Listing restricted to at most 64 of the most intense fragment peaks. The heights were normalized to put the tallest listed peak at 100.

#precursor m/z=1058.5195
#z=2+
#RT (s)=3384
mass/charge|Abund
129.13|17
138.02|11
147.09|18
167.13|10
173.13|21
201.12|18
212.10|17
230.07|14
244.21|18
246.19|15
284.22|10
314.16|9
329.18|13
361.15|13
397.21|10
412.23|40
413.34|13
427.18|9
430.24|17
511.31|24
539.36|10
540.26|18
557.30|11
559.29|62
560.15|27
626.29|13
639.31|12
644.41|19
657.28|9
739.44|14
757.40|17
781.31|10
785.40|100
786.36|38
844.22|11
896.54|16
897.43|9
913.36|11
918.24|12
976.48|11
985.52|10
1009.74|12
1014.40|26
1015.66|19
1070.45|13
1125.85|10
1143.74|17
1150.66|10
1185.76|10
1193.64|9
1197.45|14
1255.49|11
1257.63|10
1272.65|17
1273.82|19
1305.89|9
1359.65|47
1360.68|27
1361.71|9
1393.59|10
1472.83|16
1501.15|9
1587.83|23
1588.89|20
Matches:
#1 SLQTVDLSEETQPEPTDVK: very strong
Modified residues: none
Molecular formula: C89H146N22O37
Theoretical neutral mass: 2115.0219 Da
Bond coverage: 14 of 18
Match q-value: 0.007
From protein: Breast carcinoma-amplified sequence 1 homolog (Bcas1, Q80YN3)
Organism: Mus musculus
Cleavage: one end was not made by the enzyme
Order not shown by the fragments: S1-L2, P13-E14, P15-T16
Identified fragments:
y1-H2O: 129.13
y1: 147.09
a2: 173.13
b2: 201.12
y2: 246.19
b3: 329.18
y3: 361.15
b4-H2O: 412.23
b4-H2O isotope: 413.34
b4: 430.24
b5-H2O: 511.31
y5: 559.29
y5 isotope: 560.15
b6-H2O: 626.29
b6: 644.41
b7-H2O: 739.44
b7: 757.40
y7: 785.40
y7 isotope: 786.36
y8-NH3: 896.54
y8-NH3 isotope: 897.43
y8: 913.36
y9: 1014.40
y11: 1272.65
y12: 1359.65
y12 isotope: 1360.68
y13: 1472.83
y14: 1587.83
y14 isotope: 1588.89

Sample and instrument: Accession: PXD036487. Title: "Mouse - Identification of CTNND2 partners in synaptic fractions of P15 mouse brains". Source species: Mus musculus. The sample: strain: Swiss; material: brain synaptic membrane fraction; time: postnatal day 15. The proteins had been digested by trypsin. Instrument: Orbitrap Fusion (fragmentation by HCD). Low-resolution MS/MS; allow 0.5 m/z on fragment masses.